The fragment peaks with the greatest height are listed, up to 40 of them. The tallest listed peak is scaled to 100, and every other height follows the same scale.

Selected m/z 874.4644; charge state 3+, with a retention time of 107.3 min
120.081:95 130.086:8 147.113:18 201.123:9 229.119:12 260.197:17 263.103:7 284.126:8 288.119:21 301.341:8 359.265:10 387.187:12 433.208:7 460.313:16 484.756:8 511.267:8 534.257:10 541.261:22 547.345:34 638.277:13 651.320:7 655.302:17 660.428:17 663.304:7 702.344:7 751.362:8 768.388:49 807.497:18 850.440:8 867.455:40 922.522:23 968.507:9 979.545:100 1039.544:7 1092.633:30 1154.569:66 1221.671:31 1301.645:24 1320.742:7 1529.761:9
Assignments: immonium F = 120.081, y1-NH3 = 130.086, y1 = 147.113, int. VT = 201.123, int. VE = 229.119, y2 = 260.197, int. DF = 263.103, b3 = 284.126, int. TAD = 288.119, y3 = 359.265, int. ESGI = 387.187, int. ADFV = 433.208, y4 = 460.313, b6 = 541.261, y5 = 547.345, b7-NH3 = 638.277, b7 = 655.302, y6 = 660.428, b8-NH3 = 751.362, b8 = 768.388, y7 = 807.497, b9 = 867.455, y8 = 922.522, b10 = 968.507, y9 = 979.545, b11 = 1039.544, y10 = 1092.633, b12 = 1154.569, y11 = 1221.671, b13 = 1301.645, y12 = 1320.742, b15 = 1529.761
Peptide call: PGESGINIVTADFVELGDFISTVIK 0.99
PTMs: none
Elemental formula: C119H189N27O39
Precursor mass error: +3.0 ppm
Share of listed intensity explained: 92%
Cleavages seen: 20 of 24
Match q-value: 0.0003
Taxon: Mus musculus
Observed mass: 2620.371 Da
Residues the ladder does not order: P1-E3, S4-I6

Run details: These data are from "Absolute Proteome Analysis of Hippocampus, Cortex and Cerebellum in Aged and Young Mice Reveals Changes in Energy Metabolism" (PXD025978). The specimen is from Mus musculus. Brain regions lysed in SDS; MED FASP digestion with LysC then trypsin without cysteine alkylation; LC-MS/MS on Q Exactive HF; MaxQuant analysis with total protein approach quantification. Sample conditions: strain: C57BL/10J; extract: SDS lysate, MED FASP LysC and trypsin digest. Protein cleavage by trypsin. Acquired on Q Exactive HF with HCD.